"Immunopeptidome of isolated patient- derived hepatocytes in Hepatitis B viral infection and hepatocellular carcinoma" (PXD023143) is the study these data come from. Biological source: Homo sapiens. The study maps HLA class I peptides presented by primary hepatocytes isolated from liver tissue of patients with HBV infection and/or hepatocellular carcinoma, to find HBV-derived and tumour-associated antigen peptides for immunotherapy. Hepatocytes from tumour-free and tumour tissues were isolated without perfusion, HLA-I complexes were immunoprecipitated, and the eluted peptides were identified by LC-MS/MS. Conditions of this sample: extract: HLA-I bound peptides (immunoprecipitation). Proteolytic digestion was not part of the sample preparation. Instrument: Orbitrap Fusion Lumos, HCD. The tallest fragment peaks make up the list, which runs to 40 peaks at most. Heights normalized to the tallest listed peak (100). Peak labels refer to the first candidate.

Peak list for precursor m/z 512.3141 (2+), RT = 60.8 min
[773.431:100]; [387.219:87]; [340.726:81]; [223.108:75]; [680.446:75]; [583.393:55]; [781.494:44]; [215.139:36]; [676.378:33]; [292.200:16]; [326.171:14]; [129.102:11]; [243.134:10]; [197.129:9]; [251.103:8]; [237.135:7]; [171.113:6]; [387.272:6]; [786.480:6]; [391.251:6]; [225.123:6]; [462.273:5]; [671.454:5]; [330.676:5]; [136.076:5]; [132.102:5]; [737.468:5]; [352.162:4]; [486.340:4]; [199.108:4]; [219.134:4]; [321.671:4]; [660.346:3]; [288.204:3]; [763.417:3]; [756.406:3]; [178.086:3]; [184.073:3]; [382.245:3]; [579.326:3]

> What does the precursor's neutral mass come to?
(m/z − 1.00728) × 2 = 1022.614 Da.

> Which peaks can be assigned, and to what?
ion	m/z
y2 +LR	288.204
y3 +V	387.272
y4 +V	486.340
y5 +P	583.393
y5++	292.200
y6 +P	680.446
y6++	340.726
y7 +T	781.494
y7++	391.251
b2 +EI	243.134
y7-H2O++	382.245
b2-H2O	225.123
b3-H2O	326.171
a2	215.139
int. TP-CO	171.113
int. PV	197.129
int. TP	199.108

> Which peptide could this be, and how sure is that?
EITPPVVLR (prob. 0.99)

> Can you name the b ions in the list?
b2.